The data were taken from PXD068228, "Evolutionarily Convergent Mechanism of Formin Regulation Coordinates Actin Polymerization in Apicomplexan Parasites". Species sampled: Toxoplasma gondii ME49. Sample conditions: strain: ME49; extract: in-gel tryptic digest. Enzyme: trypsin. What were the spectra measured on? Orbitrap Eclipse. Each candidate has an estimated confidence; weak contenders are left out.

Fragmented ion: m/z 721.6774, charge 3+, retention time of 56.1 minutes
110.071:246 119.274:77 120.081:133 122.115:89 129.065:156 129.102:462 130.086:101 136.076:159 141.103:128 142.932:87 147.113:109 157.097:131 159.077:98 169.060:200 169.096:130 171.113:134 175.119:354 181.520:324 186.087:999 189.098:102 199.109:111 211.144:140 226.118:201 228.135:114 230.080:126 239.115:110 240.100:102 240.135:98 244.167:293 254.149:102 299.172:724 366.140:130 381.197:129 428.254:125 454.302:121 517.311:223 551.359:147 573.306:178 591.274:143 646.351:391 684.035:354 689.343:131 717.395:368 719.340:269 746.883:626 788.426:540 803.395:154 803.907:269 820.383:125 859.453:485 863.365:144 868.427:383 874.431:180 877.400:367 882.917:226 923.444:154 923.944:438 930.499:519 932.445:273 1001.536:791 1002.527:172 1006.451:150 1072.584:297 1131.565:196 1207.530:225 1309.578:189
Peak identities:
175.119 → y1 +R
517.311 → y4 +LTQ
646.351 → y5 +E
717.395 → y6 +A
788.426 → y7 +A
859.453 → y8 +A
930.499 → y9 +A
1001.536 → y10 +A
1072.584 → y11 +A
746.883 → y15++
803.907 → y16++ +N
868.427 → y17++ +E
932.445 → y18++ +Q
689.343 → y14-H2O++
923.444 → y18-H2O++
923.944 → y18-NH3++
141.103 → internal PA-CO
169.096 → internal PA
186.087 → internal GQ
110.071 → imm H
Leading candidate: GGGQQENPADHAAAAAAELTQR
Confidence: 0.99
Not ruled out: none
Chemical formula: C87H139N31O34; Error: +0.1 ppm; Intensity explained: 49%